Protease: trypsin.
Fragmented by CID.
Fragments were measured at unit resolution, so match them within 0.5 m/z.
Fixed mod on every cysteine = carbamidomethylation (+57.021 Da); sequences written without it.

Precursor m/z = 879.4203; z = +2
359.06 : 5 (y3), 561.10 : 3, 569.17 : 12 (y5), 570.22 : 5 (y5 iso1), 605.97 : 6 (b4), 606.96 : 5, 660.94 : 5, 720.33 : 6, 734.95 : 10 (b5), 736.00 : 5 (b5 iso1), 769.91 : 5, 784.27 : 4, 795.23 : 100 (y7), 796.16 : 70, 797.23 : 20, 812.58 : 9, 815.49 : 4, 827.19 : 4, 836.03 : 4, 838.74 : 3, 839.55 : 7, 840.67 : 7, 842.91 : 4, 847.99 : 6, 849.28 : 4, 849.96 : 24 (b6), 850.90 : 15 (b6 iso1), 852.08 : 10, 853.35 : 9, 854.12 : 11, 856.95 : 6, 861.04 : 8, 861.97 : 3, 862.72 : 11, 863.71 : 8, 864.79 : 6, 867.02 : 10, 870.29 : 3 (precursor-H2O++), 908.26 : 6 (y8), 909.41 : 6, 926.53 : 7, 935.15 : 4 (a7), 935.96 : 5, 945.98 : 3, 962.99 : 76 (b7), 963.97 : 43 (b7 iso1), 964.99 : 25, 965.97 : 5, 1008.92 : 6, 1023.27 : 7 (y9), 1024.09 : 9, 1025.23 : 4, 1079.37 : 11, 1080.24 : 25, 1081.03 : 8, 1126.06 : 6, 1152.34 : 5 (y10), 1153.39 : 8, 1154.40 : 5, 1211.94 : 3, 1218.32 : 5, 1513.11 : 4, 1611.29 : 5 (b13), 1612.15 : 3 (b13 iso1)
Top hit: [+42.0106]-M[+15.9949]DDWEDIPEPLLVK
How sure: very strong
Other candidates: -
Modified residues: acetylation on the N-terminus and oxidation on M1
Formula: C79H120N16O27S
Calculated monoisotopic mass: 1756.8230 Da
Precursor mass error: +1.8 ppm
Bonds covered: 7 of 13
Observed mass: 1756.826 Da
Stretches of unproven order: M1-W4, P8-E9, P10-L11, L12-V13